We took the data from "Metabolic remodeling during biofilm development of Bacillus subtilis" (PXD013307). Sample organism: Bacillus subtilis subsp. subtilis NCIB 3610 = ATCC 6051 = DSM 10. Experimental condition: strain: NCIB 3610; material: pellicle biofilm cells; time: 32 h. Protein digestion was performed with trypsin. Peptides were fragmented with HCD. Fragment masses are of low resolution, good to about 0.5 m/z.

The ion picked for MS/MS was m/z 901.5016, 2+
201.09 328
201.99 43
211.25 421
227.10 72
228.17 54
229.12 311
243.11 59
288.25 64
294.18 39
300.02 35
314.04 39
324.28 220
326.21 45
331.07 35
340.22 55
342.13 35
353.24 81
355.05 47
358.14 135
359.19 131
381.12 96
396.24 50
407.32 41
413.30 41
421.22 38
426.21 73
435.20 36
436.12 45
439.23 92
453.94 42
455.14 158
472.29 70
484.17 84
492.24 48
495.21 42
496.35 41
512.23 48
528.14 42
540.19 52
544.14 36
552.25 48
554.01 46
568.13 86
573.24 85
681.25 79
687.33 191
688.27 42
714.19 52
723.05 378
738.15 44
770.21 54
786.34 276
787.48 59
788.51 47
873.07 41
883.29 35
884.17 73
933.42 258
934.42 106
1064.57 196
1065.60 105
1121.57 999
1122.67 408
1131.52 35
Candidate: DLEPILGMFVNTLALR, 80%; DLEPIIGMFVNTLAIR, 20%
Leucine and isoleucine cannot be told apart here.
Observed mass: 1800.989 Da
Peak assignments, assuming the first: y10 (1121.57), y10 13C (1122.67), y13^2 (723.05), a2 (201.09), b2 (229.12), y7 (786.34), y8 (933.42), y9 (1064.57), y6 (687.33), b4 (455.14), b3 (358.14), y8 13C (934.42), y9 13C (1065.60), b5 (568.13), y5 (573.24), b6 (681.25), y4 (472.29), y2 (288.25), b3-H2O (340.22), a5 (540.19), y6 13C (688.27), y3-NH3 (342.13)